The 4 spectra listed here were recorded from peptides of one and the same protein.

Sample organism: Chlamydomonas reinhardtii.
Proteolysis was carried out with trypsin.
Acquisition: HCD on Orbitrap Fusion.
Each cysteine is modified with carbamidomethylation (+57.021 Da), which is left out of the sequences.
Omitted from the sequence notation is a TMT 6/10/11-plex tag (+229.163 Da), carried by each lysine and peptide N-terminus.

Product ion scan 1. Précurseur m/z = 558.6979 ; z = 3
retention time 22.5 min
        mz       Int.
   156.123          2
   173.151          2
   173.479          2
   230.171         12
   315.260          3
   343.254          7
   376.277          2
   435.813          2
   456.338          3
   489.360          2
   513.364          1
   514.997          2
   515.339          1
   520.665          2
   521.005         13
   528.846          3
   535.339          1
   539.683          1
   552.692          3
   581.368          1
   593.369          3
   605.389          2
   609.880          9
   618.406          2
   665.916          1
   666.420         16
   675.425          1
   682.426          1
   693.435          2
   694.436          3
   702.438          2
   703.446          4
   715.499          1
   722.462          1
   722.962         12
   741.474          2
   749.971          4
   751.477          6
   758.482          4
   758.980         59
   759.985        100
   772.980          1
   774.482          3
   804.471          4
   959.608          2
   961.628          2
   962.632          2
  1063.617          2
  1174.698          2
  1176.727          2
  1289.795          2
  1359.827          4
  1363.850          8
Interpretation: LLGKGEEKL
Confidence: almost certain
Peak annotations:
whole tag 230.171
a1 315.260
b1 343.254
b4++ 435.813
b2 456.338
y2 489.360
b3 513.364
b6++ 528.846
p-H2O+++ 552.692
y6++ 581.368
b7++ 593.369
y7++ 609.880
y3 618.406
y8++ 666.420
y5 804.471

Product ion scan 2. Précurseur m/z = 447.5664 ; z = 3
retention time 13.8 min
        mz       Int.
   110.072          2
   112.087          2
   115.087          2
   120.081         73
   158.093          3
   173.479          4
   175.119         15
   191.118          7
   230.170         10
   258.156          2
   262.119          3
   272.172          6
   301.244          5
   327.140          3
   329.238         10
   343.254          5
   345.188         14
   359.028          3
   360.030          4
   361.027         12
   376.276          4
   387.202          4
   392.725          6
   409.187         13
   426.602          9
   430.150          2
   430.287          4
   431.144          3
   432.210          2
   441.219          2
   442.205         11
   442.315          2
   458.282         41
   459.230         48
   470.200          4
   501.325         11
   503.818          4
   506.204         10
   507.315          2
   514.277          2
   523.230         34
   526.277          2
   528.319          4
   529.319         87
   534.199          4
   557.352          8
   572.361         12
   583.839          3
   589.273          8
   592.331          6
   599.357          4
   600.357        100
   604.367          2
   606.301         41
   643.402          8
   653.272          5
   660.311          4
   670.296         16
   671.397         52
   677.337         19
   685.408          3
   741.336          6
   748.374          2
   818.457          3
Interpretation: VEAAAFNSM[Oxidation]R
Confidence: almost certain
Peak annotations:
R-NH3 immonium 112.087
F immonium 120.081
y1-NH3 158.093
y1 175.119
whole tag 230.170
y2-CH4SO 258.156
y4++ 262.119
a1 301.244
y5-NH3++ 327.140
b1 329.238
y3-CH4SO 345.188
y3 409.187
a2 430.287
y8++ 442.205
b2 458.282
y4-CH4SO 459.230
a3 501.325
y4-NH3 506.204
y4 523.230
b3 529.319
a4 572.361
b4 600.357
y5-CH4SO 606.301
a5 643.402
y5-NH3 653.272
y5 670.296
b5 671.397
y6-CH4SO 677.337
y6 741.336
y7-CH4SO 748.374
b6 818.457

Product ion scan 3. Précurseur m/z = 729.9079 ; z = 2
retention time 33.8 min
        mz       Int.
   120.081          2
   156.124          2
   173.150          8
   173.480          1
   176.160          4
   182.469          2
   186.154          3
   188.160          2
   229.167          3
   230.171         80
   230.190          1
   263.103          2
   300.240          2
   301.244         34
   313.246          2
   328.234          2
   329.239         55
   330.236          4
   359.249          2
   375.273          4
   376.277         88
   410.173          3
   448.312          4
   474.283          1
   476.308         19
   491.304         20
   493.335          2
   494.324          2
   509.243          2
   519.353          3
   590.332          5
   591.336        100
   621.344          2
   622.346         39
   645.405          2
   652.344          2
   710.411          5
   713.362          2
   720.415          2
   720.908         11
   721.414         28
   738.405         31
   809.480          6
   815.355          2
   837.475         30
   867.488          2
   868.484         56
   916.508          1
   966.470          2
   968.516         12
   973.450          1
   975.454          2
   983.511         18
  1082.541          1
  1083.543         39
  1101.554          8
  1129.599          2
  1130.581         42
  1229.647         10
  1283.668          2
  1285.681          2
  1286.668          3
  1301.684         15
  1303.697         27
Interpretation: VFDFVMDK
Confidence: almost certain
Peak annotations:
F immonium 120.081
whole tag 230.171
int FD 263.103
a1 301.244
b1 329.239
y1-NH3 359.249
y1 376.277
int FDF 410.173
a2 448.312
y2-NH3 474.283
b2 476.308
y2 491.304
int FDFV 509.243
b3 591.336
y3 622.346
a4 710.411
p-H2O++ 720.908
y4 721.414
b4 738.405
a5 809.480
b5 837.475
y5 868.484
b6 968.516
y6 983.511
b7 1083.543
y7 1130.581

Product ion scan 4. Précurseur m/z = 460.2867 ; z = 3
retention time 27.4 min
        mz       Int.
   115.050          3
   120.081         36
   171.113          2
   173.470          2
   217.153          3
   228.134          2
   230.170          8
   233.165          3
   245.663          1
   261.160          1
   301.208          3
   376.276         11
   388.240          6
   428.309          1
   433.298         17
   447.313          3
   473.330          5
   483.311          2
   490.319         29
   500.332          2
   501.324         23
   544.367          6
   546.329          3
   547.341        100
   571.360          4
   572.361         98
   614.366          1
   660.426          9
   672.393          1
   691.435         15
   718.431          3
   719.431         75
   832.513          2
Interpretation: ASLAFLGGGK
Confidence: almost certain
Peak annotations:
int GG 115.050
F immonium 120.081
int LG 171.113
y2++ 217.153
int LGG 228.134
whole tag 230.170
int FL-CO 233.165
y3++ 245.663
int FL 261.160
b1 301.208
y1 376.276
b2 388.240
y2 433.298
a3 473.330
b3-H2O 483.311
y3 490.319
b3 501.324
a4 544.367
y4 547.341
b4 572.361
y5 660.426
a5 691.435
b5 719.431
b6 832.513

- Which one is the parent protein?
  Ion transport domain-containing protein (CHLRE_10g434600v5, A0A2K3DA34).